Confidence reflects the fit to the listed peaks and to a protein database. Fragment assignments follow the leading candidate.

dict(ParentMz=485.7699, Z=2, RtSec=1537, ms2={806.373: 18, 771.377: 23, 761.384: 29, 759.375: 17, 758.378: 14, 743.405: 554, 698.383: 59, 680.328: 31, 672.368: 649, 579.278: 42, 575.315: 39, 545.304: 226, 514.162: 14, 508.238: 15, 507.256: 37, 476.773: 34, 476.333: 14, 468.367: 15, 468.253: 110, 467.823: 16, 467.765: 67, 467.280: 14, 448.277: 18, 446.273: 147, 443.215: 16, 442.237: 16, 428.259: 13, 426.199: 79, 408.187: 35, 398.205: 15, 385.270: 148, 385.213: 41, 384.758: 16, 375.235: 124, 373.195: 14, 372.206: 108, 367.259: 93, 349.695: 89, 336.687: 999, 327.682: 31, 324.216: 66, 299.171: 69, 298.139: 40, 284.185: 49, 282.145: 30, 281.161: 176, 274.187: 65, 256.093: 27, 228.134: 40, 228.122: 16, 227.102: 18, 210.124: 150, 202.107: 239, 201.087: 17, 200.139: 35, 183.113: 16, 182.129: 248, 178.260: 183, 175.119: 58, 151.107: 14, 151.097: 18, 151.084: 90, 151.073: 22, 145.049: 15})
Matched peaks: y1 +R 175.12, y2 +V 274.19, y3 +T 375.24, y4 +A 446.27, y5 +E 575.32, y6 +P 672.37, y6^2 336.69, y7 +A 743.41, y7^2 372.21, b2 +QV 228.13, b3 +A 299.17, y4-H2O 428.26, y6-H2O^2 327.68, b2-H2O 210.12, b3-H2O 281.16, b3-NH3 282.15, b5-H2O 507.26, b5-NH3 508.24, b6-NH3 579.28, b7-NH3 680.33, a2 200.14, internal-EA 201.09, internal-PE 227.10, internal-APE 298.14
Candidates: {"QVAPEATVR": "confident"}
Molecular formula: C41H71N13O14
Monoisotopic mass: 969.5243 Da
Error: +0.9 ppm
Share of listed intensity explained: 61%
Bond coverage: 7 of 8
From protein: Divergent protein kinase domain 1B (DIPK1B, Q5VUD6)
Species: Homo sapiens

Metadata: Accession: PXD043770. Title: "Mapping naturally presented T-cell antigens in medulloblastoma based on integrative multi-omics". The sample was obtained from Homo sapiens. Sample conditions: material: brain tumor tissue; clinical group: medulloblastoma; extract: HLA class I immunoprecipitation (W6/32). Was there a digestion step? No, the peptides were measured without protease treatment. Mass spectrometer: Orbitrap Fusion Lumos. Fragmentation method: CID.